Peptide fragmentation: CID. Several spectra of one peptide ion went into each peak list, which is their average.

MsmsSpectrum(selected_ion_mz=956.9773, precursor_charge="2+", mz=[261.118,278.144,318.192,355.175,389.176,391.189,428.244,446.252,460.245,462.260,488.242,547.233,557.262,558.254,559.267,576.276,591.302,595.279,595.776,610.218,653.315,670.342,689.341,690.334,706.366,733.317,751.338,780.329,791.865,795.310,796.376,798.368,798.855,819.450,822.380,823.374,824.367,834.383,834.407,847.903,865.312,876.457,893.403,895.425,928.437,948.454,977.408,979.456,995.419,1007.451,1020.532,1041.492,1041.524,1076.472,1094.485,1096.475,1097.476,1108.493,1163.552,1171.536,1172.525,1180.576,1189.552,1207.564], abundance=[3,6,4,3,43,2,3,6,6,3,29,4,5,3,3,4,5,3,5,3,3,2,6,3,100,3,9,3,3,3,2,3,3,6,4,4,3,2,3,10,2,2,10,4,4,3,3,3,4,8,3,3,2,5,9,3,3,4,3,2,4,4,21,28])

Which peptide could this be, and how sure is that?
* IVGGYTC(+57.02)AANSIPYQVSL, 99%

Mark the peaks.
261.118 (int. PY); 318.192 (y3); 389.176 (int. PYQ); 391.189 (int. YQV); 428.244 (y4-H2O); 446.252 (y4); 488.242 (int. PYQV); 591.302 (b6); 689.341 (y6-NH3); 690.334 (y6-NH3 isotope); 706.366 (y6); 733.317 (b7-H2O); 751.338 (b7); 819.450 (y7); 822.380 (b8); 893.403 (b9); 948.454 (parent-NH3^2); 979.456 (a10); 1007.451 (b10); 1020.532 (y9); 1076.472 (b11-H2O); 1094.485 (b11); 1189.552 (b12-H2O); 1207.564 (b12)

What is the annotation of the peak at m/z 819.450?
The ion y7 accounts for m/z 819.450: the last 7 residues (IPYQVSL), charge 1+.

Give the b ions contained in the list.
b6, b7, b8, b9, b10, b11 and b12.